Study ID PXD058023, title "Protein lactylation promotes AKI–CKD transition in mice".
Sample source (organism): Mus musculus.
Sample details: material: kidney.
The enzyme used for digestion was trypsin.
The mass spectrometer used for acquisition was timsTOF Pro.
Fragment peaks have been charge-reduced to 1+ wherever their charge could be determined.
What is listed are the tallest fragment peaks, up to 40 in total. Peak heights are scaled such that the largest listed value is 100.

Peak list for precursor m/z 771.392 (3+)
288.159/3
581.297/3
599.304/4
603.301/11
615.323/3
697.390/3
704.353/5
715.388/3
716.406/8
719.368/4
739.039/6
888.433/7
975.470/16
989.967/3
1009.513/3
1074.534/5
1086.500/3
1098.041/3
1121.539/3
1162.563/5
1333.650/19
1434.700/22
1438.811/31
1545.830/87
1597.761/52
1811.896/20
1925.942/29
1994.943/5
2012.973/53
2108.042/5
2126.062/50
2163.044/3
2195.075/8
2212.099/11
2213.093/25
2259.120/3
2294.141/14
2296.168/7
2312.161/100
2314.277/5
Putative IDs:
#1 VSLSNK(hib)YTTASVSDGLQHYR (confidence 90%)
PTMs: hydroxyisobutyrylation on K6
Molecular formula: C100H158N28O35
Share of listed intensity explained: 68%
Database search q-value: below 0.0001
Neutral mass: 2311.154 Da
Order not shown by the fragments: T9-S11, D14-L16, Q17-R20
Fragment annotation:
288.159/3 [int(SLS)]
581.297/3 [unknown]
599.304/4 [unknown]
603.301/11 [y4]
615.323/3 [unknown]
697.390/3 [b6-H2O]
704.353/5 [b13-NH3²⁺]
715.388/3 [unknown]
716.406/8 [unknown]
719.368/4 [unknown]
739.039/6 [unknown]
888.433/7 [y7]
975.470/16 [y8]
989.967/3 [unknown]
1009.513/3 [unknown]
1074.534/5 [y9]
1086.500/3 [unknown]
1098.041/3 [y19-H2O²⁺]
1121.539/3 [unknown]
1162.563/5 [unknown]
1333.650/19 [y12]
1434.700/22 [y13]
1438.811/31 [unknown]
1545.830/87 [unknown]
1597.761/52 [y14]
1811.896/20 [y15]
1925.942/29 [y16]
1994.943/5 [y17-H2O]
2012.973/53 [y17]
2108.042/5 [y18-H2O]
2126.062/50 [y18]
2163.044/3 [unknown]
2195.075/8 [y19-H2O]
2212.099/11 [unknown]
2213.093/25 [y19]
2259.120/3 [unknown]
2294.141/14 [unknown]
2296.168/7 [unknown]
2312.161/100 [prec]
2314.277/5 [unknown]